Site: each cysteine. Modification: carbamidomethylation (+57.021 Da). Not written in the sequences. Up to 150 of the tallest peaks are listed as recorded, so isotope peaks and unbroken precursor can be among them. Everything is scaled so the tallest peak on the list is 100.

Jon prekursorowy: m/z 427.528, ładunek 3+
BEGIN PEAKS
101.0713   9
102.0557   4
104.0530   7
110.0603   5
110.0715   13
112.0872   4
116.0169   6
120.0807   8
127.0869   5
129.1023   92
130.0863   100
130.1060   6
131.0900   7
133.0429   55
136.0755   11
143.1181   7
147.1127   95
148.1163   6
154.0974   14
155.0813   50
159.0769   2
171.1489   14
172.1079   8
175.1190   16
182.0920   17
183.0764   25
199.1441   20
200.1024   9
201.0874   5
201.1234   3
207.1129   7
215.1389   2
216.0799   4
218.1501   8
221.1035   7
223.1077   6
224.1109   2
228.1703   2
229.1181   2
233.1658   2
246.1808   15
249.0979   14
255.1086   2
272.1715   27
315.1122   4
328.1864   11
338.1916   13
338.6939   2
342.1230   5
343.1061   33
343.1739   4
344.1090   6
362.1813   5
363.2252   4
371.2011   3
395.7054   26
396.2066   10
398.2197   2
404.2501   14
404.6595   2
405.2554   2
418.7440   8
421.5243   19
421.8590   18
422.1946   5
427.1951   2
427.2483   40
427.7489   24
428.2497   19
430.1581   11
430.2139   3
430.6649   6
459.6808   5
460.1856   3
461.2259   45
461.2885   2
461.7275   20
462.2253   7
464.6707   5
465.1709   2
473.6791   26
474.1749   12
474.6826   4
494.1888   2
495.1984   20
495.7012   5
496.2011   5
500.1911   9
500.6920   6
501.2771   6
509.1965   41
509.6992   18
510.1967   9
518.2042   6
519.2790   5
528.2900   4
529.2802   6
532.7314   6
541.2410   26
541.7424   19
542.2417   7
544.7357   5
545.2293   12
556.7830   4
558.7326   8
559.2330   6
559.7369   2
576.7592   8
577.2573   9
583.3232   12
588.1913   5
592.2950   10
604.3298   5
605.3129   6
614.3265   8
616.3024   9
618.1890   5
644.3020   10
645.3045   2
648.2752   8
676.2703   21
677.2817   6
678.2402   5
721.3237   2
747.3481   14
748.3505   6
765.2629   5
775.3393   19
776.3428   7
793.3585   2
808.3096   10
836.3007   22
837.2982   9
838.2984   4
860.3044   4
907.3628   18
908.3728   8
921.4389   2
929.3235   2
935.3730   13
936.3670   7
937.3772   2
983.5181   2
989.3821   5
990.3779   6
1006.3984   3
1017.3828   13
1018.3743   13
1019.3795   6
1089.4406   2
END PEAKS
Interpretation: QACMDRDSAVK
Conf.: confident, 99%
Formula: C49H85N17O19S2
Calculated monoisotopic mass: 1279.5649 Da
Intensity explained: 55%
Cleavages seen: 9 of 10
Protein: TRAF family member-associated NF-kappa-B activator (TANK, Q92844)
Position in protein: 18-28
Neutral mass: 1279.562 Da
Residues whose order the peaks leave open: S8-A9
Ions assigned: a1 = 101.07; imm(M) = 104.05; imm(R-NH3) = 112.09; y1-H2O = 129.10; y1-NH3 = 130.09; y1-H2O M+1 = 130.11; y1-NH3 M+1 = 131.09; imm(C(cam)) = 133.04; y1 = 147.11; y1 M+1 = 148.12; int(SA) = 159.08; a2 = 172.11; b2-H2O = 182.09; b2-NH3 = 183.08; b2 = 200.10; y2-H2O = 228.17; y2 = 246.18; y6 2+ = 338.19; y6 2+ M+1 = 338.69; b3-H2O = 342.12; b3-NH3 = 343.11; b3-NH3 M+1 = 344.11; y7 2+ = 395.71; y7 2+ M+1 = 396.21; y4 = 404.25; y4 M+1 = 405.26; p-H2O 3+ = 421.52; p-H2O 3+ M+1 = 421.86; p-H2O 3+ M+2 = 422.19; b7-H2O 2+ = 430.16; y8 2+ = 461.23; y8 2+ M+1 = 461.73; y8 2+ M+2 = 462.23; b8-H2O 2+ = 473.68; b8-NH3 2+ = 474.17; b9-H2O 2+ = 509.20; b9-H2O 2+ M+1 = 509.70; b9-H2O 2+ M+2 = 510.20; b9 2+ = 518.20; y5 = 519.28; y9-NH3 2+ = 532.73; y9 2+ = 541.24; y9 2+ M+1 = 541.74; y9 2+ M+2 = 542.24; b10-H2O 2+ = 558.73; b10-H2O 2+ M+1 = 559.23; b10-H2O 2+ M+2 = 559.74; y10 2+ = 576.76; y10 2+ M+1 = 577.26; b5-H2O = 588.19; b7-NH3 = 860.30; y8 = 921.44; b9-H2O = 1017.38; b9-NH3 = 1018.37; b9-NH3 M+1 = 1019.38

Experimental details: organism=Homo sapiens. The sample: material: cell line; strain: PEO4. Digestion protease: trypsin. The fragmentation method was HCD.